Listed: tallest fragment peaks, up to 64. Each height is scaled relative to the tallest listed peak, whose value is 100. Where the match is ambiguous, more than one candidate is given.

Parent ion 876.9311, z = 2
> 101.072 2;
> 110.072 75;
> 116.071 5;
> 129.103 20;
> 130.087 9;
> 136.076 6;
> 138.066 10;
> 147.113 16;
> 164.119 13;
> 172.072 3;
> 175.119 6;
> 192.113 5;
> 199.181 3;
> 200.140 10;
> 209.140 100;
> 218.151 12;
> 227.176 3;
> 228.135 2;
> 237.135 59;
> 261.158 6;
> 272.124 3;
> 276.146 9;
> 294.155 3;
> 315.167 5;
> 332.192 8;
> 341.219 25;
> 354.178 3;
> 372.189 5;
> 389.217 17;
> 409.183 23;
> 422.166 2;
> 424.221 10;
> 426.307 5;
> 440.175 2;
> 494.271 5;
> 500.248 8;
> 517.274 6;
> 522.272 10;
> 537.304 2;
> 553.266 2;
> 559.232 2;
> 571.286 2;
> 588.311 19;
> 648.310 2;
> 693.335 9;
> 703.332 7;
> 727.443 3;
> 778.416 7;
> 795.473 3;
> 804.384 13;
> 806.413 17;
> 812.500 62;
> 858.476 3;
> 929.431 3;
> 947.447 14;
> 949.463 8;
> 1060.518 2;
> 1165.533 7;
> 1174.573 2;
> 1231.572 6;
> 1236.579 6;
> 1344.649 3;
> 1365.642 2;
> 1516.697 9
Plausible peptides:
1. HVGDLGNIE[Methyl]TDAQGNAK, 0.90
Mods: methylation on E9
Formula: C72H117N23O28
Backbone bonds with an ion: 15 of 16
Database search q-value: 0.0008
Taxon: Neurospora crassa
Observed mass: 1751.848 Da
Order not shown by the fragments: H1-V2
Peaks accounted for:
101.072 → immonium Q
110.072 → immonium H
129.103 → y1-18
130.087 → y1-17
147.113 → y1
172.072 → internal GN
200.140 → y2-18
209.140 → a2
218.151 → y2
228.135 → internal NI
237.135 → b2
272.124 → internal VGD
276.146 → b3-18
294.155 → b3
315.167 → y3-17
332.192 → y3
372.189 → y4-17
389.217 → y4
409.183 → b4
494.271 → a5
500.248 → y5-17
517.274 → y5
522.272 → b5
571.286 → y6-17
588.311 → y6
693.335 → b7
703.332 → y7
778.416 → a8
804.384 → y8
806.413 → b8
929.431 → y9-18
947.447 → y9
949.463 → b9
1060.518 → y10
1165.533 → b11
1174.573 → y11
1231.572 → y12
1236.579 → b12
1344.649 → y13
1516.697 → y15

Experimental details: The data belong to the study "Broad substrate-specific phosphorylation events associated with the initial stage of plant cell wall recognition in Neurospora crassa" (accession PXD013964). The sample analysed here came from Neurospora crassa. Recorded for this sample: strain: FGSC 2489; genotype: wild type; medium: Vogel's salts, pre-grown on 2% sucrose; treatment: cellobiose; dose: 0.5%; time: 2 minute. The proteins underwent trypsin digestion. Recorded on Q Exactive.